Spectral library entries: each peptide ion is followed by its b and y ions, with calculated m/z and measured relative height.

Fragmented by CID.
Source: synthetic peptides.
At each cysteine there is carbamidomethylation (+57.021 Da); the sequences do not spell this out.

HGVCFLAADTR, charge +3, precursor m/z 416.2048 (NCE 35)
175.119=1 <y(1)>
195.088=1 <b(2)>
196.100=1 <y(3)^2>
227.597=1 <b(4)^2>
231.619=3 <y(4)^2>
267.138=16 <y(5)^2>
276.167=7 <y(2)>
294.156=1 <b(3)>
301.131=15 <b(5)^2>
323.680=9 <y(6)^2>
357.673=70 <b(6)^2>
391.194=20 <y(3)>
393.192=92 <b(7)^2>
397.214=2 <y(7)^2>
428.710=13 <b(8)^2>
454.187=8 <b(4)>
462.231=57 <y(4)>
486.224=2 <b(9)^2>
526.763=1 <y(9)^2>
533.268=100 <y(5)>
536.748=1 <b(10)^2>
555.274=1 <y(10)^2>
601.255=55 <b(5)>
646.352=4 <y(6)>
714.339=24 <b(6)>
785.376=5 <b(7)>
793.420=1 <y(7)>
856.413=1 <b(8)>
971.440=1 <b(9)>

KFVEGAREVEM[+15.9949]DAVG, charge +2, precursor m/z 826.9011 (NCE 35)
246.145=1 <y(3)>
276.171=1 <b(2)>
375.239=1 <b(3)>
459.246=1 <b(8)^2>
504.282=1 <b(4)>
508.207=1 <y(5)>
511.235=1 <y(9)^2>
561.303=1 <b(5)>
573.301=1 <b(10)^2>
575.264=1 <y(11)^2>
632.340=1 <b(6)>
637.250=2 <y(6)>
639.785=1 <y(12)^2>
646.819=4 <b(11)^2>
704.332=15 <b(12)^2>
736.318=1 <y(7)>
739.851=59 <b(13)^2>
762.854=1 <y(14)^2>
788.441=3 <b(7)>
789.385=100 <b(14)^2>
865.361=1 <y(8)>
917.484=1 <b(8)>
1016.552=6 <b(9)>
1021.462=1 <y(9)>
1092.499=1 <y(10)>
1145.595=3 <b(10)>
1149.521=3 <y(11)>
1278.563=2 <y(12)>
1292.630=1 <b(11)>
1377.631=2 <y(13)>
1407.657=1 <b(12)>
1478.694=1 <b(13)>
1524.700=1 <y(14)>

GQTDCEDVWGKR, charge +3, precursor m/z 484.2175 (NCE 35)
152.111=1 <y(2)^2>
175.119=1 <y(1)>
180.621=1 <y(3)^2>
186.087=8 <b(2)>
273.661=1 <y(4)^2>
287.135=2 <b(3)>
303.214=1 <y(2)>
323.195=5 <y(5)^2>
360.235=1 <y(3)>
380.709=1 <y(6)^2>
402.162=1 <b(4)>
445.230=1 <y(7)^2>
525.245=5 <y(8)^2>
546.315=1 <y(4)>
562.193=1 <b(5)>
582.759=19 <y(9)^2>
633.283=100 <y(10)^2>
645.383=1 <y(5)>
691.235=1 <b(6)>
697.312=1 <y(11)^2>
760.410=1 <y(6)>
806.262=1 <b(7)>
889.453=1 <y(7)>
905.331=1 <b(8)>
1091.410=1 <b(9)>

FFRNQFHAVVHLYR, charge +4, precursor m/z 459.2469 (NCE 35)
175.119=5 <y(1)>
226.126=6 <b(3)^2>
226.137=6 <y(3)^2>
262.826=1 <y(6)^3>
283.148=1 <b(4)^2>
286.505=1 <y(7)^3>
294.666=18 <y(4)^2>
295.144=18 <b(2)>
326.496=2 <b(7)^3>
332.191=13 <y(8)^3>
338.182=38 <y(2)>
344.200=11 <y(5)^2>
347.177=8 <b(5)^2>
350.175=1 <b(8)^3>
381.214=5 <y(9)^3>
383.198=1 <b(9)^3>
393.735=6 <y(6)^2>
416.221=7 <b(10)^3>
420.711=10 <b(6)^2>
423.900=3 <y(10)^3>
429.253=41 <y(7)^2>
451.245=100 <b(3)>
451.266=100 <y(3)>
461.907=1 <b(11)^3>
461.914=1 <y(11)^3>
489.241=19 <b(7)^2>
497.783=50 <y(8)^2>
499.602=3 <b(12)^3>
513.948=17 <y(12)^3>
524.759=13 <b(8)^2>
562.971=28 <y(13)^3>
565.288=6 <b(4)>
571.317=8 <y(9)^2>
574.293=59 <b(9)^2>
588.325=18 <y(4)>
623.828=68 <b(10)^2>
635.346=2 <y(10)^2>
687.394=10 <y(5)>
692.357=35 <b(11)^2>
692.368=35 <y(11)^2>
693.347=20 <b(5)>
770.418=1 <y(12)^2>
786.462=7 <y(6)>
830.431=1 <b(13)^2>
840.415=8 <b(6)>
857.499=5 <y(7)>
977.474=1 <b(7)>
994.558=1 <y(8)>
1048.511=1 <b(8)>
1147.580=1 <b(9)>
1246.648=1 <b(10)>